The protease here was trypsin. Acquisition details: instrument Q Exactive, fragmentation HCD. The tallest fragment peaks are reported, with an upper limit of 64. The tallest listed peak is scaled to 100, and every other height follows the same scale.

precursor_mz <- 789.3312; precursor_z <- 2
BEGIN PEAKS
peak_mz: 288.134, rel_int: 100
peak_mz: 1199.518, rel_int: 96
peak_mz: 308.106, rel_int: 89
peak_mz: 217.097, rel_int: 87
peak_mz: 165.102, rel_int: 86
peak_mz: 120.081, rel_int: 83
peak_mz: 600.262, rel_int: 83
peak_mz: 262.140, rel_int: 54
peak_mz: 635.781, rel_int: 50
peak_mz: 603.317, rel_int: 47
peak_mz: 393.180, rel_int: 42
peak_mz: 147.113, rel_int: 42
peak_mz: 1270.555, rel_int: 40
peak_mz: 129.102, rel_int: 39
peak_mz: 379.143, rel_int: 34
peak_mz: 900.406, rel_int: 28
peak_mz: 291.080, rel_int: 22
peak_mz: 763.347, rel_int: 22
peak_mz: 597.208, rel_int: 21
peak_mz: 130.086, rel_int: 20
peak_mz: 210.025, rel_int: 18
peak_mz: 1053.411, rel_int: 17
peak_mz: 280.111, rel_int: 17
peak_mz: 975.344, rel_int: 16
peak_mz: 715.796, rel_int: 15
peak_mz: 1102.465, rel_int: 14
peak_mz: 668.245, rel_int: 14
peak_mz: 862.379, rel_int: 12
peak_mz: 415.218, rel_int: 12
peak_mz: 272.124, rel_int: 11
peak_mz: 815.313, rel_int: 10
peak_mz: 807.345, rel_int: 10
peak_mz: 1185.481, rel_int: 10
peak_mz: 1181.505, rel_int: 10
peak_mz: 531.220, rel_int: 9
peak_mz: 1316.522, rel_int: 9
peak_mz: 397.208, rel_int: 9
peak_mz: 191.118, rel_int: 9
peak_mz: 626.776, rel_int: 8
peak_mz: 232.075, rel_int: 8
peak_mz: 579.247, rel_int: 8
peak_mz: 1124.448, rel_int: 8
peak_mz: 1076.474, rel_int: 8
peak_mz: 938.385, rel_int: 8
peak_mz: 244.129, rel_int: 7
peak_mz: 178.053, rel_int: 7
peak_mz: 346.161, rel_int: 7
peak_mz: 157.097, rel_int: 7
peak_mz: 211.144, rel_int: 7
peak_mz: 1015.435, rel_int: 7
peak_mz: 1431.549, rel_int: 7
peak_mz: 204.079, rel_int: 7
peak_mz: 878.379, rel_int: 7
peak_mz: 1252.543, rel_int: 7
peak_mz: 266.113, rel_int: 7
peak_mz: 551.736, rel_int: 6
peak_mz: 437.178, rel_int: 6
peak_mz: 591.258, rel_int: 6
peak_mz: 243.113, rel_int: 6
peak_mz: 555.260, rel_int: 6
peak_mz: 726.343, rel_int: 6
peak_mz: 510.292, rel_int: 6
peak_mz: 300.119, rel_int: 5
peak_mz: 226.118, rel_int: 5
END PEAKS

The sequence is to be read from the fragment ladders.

The precursor appears at m/z 789.3312 with charge 2+; its neutral mass is 1576.648 Da.

The y series goes from the C-terminus, and its starting value is water plus a proton (19.018):
y1 147.113: +128.095 = K
y2 262.140: +115.027 = D
y3 393.180: +131.040 = M
y5 603.317: +210.137 = possibly L/I + P (order not shown)
y6 763.347: +160.030 = C(+57.02)
y7 900.406: +137.059 = H
y8 1015.435: +115.029 = D
y9 1102.465: +87.030 = S
y10 1199.518: +97.053 = P
y11 1270.555: +71.037 = A
Gap from the last y ion to MH+: 307.10 = possibly C(+57.02) + F (order not shown)

The b series goes from the N-terminus, and its starting value is a proton (1.007):
b2 308.106: +307.099 = possibly C(+57.02) + F (order not shown)
b3 379.143: +71.037 = A
b? 815.313: +436.170 = residues not identified by this step
b? 975.344: +160.031 = C(+57.02)
b? 1185.481: +210.137 = possibly L/I + P (order not shown)
b? 1316.522: +131.041 = M
b? 1431.549: +115.027 = D
Final b -> MH+ less water: 128.10 = K

The steps fix [307.099 Da]APSDHC[+57.0215][210.137 Da]MDK, where a mass stands for residues that they leave open.

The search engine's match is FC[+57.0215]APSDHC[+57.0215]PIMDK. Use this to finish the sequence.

307.099 Da is FC[+57.0215], whose residues add up to 307.099.
210.137 Da is PI, whose residues add up to 210.137.
Its calculated mass is 1576.647 Da, and the precursor gives 1576.648.

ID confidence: 0.99
Ion assignments:
imm F: 120.081
y1-H2O: 129.102
y1-NH3: 130.086
y1: 147.113
int. C[+57.0215]A-CO: 204.079
int. PI: 211.144
int. C[+57.0215]A: 232.075
y2-H2O: 244.129
y2: 262.140
a2: 280.111
int. PSD: 300.119
b2: 308.106
b3: 379.143
y3: 393.180
int. PSDH: 437.178
y9 2+: 551.736
y10-H2O 2+: 591.258
int. PSDHC[+57.0215]: 597.208
y10 2+: 600.262
y5: 603.317
y11-H2O 2+: 626.776
y11 2+: 635.781
y12 2+: 715.796
y6: 763.347
b7: 815.313
y7: 900.406
b8: 975.344
y8: 1015.435
y9: 1102.465
y10-H2O: 1181.505
b10: 1185.481
y10: 1199.518
y11-H2O: 1252.543
y11: 1270.555
b11: 1316.522
b12: 1431.549